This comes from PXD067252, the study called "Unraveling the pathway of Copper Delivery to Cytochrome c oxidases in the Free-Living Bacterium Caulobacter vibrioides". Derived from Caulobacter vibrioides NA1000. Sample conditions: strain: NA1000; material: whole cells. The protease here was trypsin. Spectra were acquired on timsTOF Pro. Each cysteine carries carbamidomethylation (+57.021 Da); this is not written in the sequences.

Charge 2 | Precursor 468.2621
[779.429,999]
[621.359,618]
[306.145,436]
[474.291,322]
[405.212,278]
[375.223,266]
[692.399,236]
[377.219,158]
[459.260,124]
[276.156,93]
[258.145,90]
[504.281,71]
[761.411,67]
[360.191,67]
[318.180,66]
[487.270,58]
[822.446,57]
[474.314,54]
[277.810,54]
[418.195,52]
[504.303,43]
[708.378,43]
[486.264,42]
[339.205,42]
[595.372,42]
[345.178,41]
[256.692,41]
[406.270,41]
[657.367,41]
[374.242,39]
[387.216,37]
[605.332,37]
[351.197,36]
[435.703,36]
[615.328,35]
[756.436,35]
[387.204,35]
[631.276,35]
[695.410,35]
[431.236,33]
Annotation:
276.156	y2 +EK
375.223	y3 +V
474.291	y4 +V
621.359	y5 +F
692.399	y6 +A
779.429	y7 +S
258.145	y2-H2O
761.411	y7-H2O
431.236	y8-NH3²⁺
459.260	parent-H2O²⁺
306.145	int. SAF
318.180	int. AFV
405.212	int. VSAF
Putative IDs:
#1 GVSAFVVEK, 99%
Modifications: none
Formula: C43H70N10O13
Calculated mass: 934.5124 Da
Explained intensity: 74%
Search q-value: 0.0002
Protein: Acyl-CoA dehydrogenase, short-chain specific (CCNA_01412, A0A0H3C6G8)
Position in protein: 180-188
Measured neutral mass: 934.510 Da
Order not fixed by the main ion series: G1-V2, E8-K9